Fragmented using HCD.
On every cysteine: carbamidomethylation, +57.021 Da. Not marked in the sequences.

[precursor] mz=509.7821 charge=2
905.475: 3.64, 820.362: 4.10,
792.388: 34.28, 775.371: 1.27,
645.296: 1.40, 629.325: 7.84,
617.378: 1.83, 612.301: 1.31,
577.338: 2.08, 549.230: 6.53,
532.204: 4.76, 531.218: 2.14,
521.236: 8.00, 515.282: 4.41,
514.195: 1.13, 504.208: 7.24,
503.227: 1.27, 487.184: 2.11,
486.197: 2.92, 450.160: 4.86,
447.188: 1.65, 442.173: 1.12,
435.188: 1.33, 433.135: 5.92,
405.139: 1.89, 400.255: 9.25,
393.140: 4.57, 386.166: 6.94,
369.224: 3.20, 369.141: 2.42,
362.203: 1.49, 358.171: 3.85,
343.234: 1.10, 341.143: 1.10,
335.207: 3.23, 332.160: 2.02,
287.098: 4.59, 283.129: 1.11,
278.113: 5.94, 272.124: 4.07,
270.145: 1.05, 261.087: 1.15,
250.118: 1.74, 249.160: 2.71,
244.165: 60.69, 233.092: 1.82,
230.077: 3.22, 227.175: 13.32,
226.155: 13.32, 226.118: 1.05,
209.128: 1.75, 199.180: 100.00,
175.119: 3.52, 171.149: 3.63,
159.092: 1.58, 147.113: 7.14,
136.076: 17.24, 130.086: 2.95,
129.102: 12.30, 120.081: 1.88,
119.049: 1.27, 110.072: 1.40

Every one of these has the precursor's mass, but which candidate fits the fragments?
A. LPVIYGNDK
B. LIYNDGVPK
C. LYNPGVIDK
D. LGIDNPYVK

The answer is LIYNDGVPK, option B. b and y ions matched in the spectrum: 2 for A, 9 for B, 2 for C and 2 for D.

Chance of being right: 0.99
Peak annotations: 199.180 a2, 244.165 y2, 792.388 y7, 136.076 imm. Y, 226.155 y2-H2O, 227.175 b2, 129.102 y1-H2O, 400.255 y4, 629.325 y6, 147.113 y1, 386.166 internal-NDGV, 278.113 internal-YN, 450.160 internal-YNDG, 287.098 internal-NDG, 393.140 internal-YND, 515.282 y5, 272.124 internal-DGV, 905.475 y8, 230.077 internal-ND, 130.086 y1-NH3, 250.118 internal-YN-CO, 612.301 y6-NH3, 343.234 y3